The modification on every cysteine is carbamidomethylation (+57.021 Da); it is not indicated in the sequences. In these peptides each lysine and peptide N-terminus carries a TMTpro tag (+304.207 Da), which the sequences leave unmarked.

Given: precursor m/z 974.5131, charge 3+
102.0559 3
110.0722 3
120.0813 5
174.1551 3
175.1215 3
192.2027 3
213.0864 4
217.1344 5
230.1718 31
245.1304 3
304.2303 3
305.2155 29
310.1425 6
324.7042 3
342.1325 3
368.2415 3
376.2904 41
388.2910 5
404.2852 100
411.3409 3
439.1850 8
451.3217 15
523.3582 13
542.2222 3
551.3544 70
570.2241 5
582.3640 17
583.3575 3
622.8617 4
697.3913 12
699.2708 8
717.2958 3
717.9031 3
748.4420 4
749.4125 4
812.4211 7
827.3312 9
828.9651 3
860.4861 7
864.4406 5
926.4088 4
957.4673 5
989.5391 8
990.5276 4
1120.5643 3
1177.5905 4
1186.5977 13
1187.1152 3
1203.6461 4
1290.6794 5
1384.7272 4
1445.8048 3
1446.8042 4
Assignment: VFPPDEMEQVSNKDDMK, probability 99%
PTMs: only the fixed ones; Precursor mass error: +1.5 ppm; Intensity explained: 75%; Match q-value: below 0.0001; Species: Mus musculus; Order taken from the database: P3-D5, E8-V10, S11-N12
Fragment ions: 451.3217 [y1] | 582.3640 [y2] | 697.3913 [y3] | 812.4211 [y4] | 622.8617 [y5^2+] | 1445.8048 [y7] | 404.2852 [b1] | 551.3544 [b2] | 860.4861 [b5] | 989.5391 [b6] | 1120.5643 [b7] | 1177.5905 [y15-NH3^2+] | 376.2904 [a1] | 523.3582 [a2] | 213.0864 [int. PD] | 217.1344 [int. FP-CO] | 245.1304 [int. FP] | 310.1425 [int. PPD] | 342.1325 [int. PDE] | 439.1850 [int. PPDE] | 570.2241 [int. PPDEM] | 699.2708 [int. PPDEME] | 749.4125 [int. SNKD] | 102.0559 [imm. E] | 120.0813 [imm. F] | 305.2155 [whole tag] | 1446.8042 [y7 iso1]

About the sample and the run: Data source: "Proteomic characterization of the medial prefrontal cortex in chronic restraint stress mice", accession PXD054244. Source organism: Mus musculus. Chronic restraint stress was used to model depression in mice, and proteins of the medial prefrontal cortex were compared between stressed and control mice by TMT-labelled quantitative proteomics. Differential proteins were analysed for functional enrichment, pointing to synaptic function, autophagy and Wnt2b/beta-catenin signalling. Proteins were proteolysed with trypsin. Data were collected on Orbitrap Fusion Lumos.